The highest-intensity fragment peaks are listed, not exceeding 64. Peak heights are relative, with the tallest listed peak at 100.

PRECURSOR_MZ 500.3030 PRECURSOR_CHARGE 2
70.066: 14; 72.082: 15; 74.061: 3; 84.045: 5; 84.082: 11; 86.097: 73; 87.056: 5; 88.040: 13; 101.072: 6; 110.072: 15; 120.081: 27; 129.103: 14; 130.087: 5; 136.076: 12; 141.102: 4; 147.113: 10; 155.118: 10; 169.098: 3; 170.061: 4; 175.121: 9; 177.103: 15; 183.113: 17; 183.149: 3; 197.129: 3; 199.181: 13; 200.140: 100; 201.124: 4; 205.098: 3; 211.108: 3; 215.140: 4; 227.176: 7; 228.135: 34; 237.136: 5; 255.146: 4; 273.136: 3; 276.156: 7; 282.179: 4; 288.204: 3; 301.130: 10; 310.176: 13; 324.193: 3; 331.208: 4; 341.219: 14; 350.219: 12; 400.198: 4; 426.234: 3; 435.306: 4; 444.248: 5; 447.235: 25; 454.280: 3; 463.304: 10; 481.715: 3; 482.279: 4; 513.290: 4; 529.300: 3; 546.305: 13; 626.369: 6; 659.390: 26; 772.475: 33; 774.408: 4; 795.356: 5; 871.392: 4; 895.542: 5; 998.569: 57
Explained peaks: 147.11 (y1+ +K), 310.18 (y2+ +Y), 447.24 (y3+ +H), 546.31 (y4+ +V), 659.39 (y5+ +L), 772.48 (y6+ +L), 228.14 (b2+ +NL), 341.22 (b3+ +L), 129.10 (y1-H2O+), 130.09 (y1-NH3+), 211.11 (b2-NH3+), 324.19 (b3-NH3+), 87.06 (a1+), 200.14 (a2+), 199.18 (int. LL-CO), 227.18 (int. LL), 237.14 (int. VH), 273.14 (int. HY-CO), 301.13 (int. HY), 350.22 (int. LVH), 400.20 (int. VHY), 463.30 (int. LLVH), 72.08 (immonium V), 84.08 (immonium K-NH3), 86.10 (immonium L/I), 110.07 (immonium H), 136.08 (immonium Y)
Ranked matches:
#1 NLLLVHYK - near certain, 99%
PTMs: none; Cleavages seen: 6 of 7; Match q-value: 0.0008; Source protein: PRO22 (pro22, A0A8S8ZZ05); Species: Sordaria macrospora; Order not fixed by the main ion series: N1-L2

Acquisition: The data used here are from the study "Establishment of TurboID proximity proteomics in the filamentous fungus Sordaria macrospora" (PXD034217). The specimen is from Sordaria macrospora. Sample conditions: material: mycelium; medium: Sordaria Westergaard's medium with 50 nM biotin and 40 mg/L arginine; time: 4 days growth; treatment: biotin boost 10 µM, 30 min; extract: biotin affinity purification (Strep-Tactin). Digestion protease: trypsin. The instrument in this experiment was Q Exactive HF. The peak lists were processed by MaxQuant, which moves fragments of known charge to their 1+ m/z.